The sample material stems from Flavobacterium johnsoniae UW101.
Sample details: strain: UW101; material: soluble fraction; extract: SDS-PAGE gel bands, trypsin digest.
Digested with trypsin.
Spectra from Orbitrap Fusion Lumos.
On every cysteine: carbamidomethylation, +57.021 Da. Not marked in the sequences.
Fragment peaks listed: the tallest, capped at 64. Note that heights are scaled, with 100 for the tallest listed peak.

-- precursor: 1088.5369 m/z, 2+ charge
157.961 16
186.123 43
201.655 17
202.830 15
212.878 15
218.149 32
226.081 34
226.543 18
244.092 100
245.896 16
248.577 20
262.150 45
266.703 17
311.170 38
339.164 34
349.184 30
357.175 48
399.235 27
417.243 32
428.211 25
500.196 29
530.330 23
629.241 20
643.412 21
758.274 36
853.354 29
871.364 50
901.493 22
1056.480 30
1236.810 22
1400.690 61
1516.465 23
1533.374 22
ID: ENIAYGKPDATDEEIIQAAK
Match confidence: probable, 90%
PTMs: none
Elemental formula: C94H150N24O35
Theoretical neutral mass: 2175.0695 Da
Share of listed intensity explained: 58%
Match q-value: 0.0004
From protein: ABC transporter related (Fjoh_2815, A5FG40)
Position in protein: 446-465
Taxon: Flavobacterium johnsoniae
Precursor neutral mass: 2175.059 Da
Explained peaks:
* 244.092 = b2
* 1400.690 = y13
* 357.175 = b3
* 186.123 = GK internal
* 226.081 = b2-H2O
* 339.164 = b3-H2O
* 417.243 = y4
* 218.149 = y2
* 349.184 = YGK internal
* 500.196 = PDATD internal
* 399.235 = y4-H2O
* 428.211 = b4
* 530.330 = y5
* 901.493 = y8
* 643.412 = y6
* 629.241 = PDATDE internal